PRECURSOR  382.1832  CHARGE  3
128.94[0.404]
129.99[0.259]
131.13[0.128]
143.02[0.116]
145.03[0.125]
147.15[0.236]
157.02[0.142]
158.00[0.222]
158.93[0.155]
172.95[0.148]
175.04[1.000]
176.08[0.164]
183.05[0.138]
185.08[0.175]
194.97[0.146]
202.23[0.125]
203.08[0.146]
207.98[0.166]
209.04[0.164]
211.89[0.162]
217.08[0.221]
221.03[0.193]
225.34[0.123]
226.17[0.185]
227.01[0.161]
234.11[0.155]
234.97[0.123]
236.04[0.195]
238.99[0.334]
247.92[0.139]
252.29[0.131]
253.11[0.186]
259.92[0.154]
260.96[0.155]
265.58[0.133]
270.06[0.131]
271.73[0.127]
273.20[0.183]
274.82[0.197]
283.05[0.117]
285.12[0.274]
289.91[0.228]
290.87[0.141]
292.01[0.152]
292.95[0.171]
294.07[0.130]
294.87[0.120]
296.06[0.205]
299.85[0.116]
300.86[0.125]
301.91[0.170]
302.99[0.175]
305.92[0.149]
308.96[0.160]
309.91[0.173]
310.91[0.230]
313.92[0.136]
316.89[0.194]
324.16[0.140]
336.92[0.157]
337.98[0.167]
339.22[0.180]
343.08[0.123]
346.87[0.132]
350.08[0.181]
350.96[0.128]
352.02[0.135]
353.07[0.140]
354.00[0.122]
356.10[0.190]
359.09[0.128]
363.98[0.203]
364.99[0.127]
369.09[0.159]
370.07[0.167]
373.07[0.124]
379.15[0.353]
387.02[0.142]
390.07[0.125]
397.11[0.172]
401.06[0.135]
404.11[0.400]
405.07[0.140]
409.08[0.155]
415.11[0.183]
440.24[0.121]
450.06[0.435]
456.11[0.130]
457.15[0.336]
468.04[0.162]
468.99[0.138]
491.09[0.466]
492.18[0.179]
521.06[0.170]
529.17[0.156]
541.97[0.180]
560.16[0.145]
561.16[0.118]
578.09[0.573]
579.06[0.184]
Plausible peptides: {"GTHTAVSSNDR": 0.99}
Modified residues: none
Chemical formula: C44H73N17O19
Intensity explained: 19%
Bond coverage: 7 of 10
Protein match: Endoplasmic reticulum aminopeptidase 1 (ERAP1, Q9NZ08)
Protein's organism: Homo sapiens
Precursor neutral mass: 1143.528 Da
Ion assignments:
175.04,y1
296.06,b3
339.22,y6 2+
397.11,b4
404.11,y3
405.07,y3 13C
491.09,y4
492.18,y4 13C
578.09,y5
579.06,y5 13C

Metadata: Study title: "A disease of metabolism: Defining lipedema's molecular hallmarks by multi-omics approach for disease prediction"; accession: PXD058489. The sample material stems from Homo sapiens. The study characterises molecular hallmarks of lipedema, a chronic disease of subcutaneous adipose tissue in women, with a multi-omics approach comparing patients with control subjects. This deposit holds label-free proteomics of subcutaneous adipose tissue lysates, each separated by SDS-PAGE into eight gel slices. Recorded for this sample: run type: fraction series; material: subcutaneous adipose tissue; fraction: gel slice 1. The digesting enzyme was trypsin. Acquisition instrument: Orbitrap Fusion Lumos. Low-resolution MS/MS; allow 0.5 m/z on fragment masses.